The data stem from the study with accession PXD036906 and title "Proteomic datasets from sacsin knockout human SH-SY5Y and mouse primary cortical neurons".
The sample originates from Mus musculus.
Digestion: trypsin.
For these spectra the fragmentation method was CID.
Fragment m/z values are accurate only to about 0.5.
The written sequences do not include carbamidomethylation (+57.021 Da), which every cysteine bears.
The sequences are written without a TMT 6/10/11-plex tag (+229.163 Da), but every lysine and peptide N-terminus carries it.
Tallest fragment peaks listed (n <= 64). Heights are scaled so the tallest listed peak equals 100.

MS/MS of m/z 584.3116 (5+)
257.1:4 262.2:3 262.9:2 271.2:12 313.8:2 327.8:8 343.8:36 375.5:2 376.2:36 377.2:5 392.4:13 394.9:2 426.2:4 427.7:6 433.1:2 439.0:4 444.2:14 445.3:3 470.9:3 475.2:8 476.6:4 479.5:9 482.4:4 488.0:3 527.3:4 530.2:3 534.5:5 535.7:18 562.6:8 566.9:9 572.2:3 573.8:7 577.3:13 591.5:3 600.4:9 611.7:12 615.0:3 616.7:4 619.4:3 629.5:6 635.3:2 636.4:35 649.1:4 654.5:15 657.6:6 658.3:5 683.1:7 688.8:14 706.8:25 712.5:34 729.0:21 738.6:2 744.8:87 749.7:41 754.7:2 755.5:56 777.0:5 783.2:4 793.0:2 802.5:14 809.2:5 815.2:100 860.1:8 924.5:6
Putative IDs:
#1 LTPLEACAHSFFDELRDPNVK [near certain]
Modified residues: only the fixed ones
Monoisotopic mass: 2916.5210 Da
Precursor mass error: +0.2 ppm
Matched intensity: 72%
Protein: Glycogen synthase kinase-3 beta (Gsk3b, Q9WV60)
Location: 329-349
Organism: Mus musculus
Precursor neutral mass: 2916.522 Da
Residues the ladder does not order: L1-T2, C7-F11, R16-D17, P18-N19
Assignments:
815.2,b19(3+)
744.8,b17(3+)
755.5,y17(3+)
376.2,y1
343.8,y4(2+)
636.4,b4-H2O
712.5,y16(3+)
729.0,b11(2+)
535.7,y7(2+)
654.5,b4
444.2,b2
688.8,y15(3+)
802.5,b12(2+)
392.4,b5(2+) or y5-H2O(2+)
611.7,b9(2+) or y13(3+)
271.2,b3(2+)
600.4,y8(2+)
479.5,y6(2+)
860.1,b13(2+)
327.8,b4(2+)
475.2,y2
924.5,b14(2+)
377.2,y1 isotope
426.2,b2-H2O
445.3,b2 isotope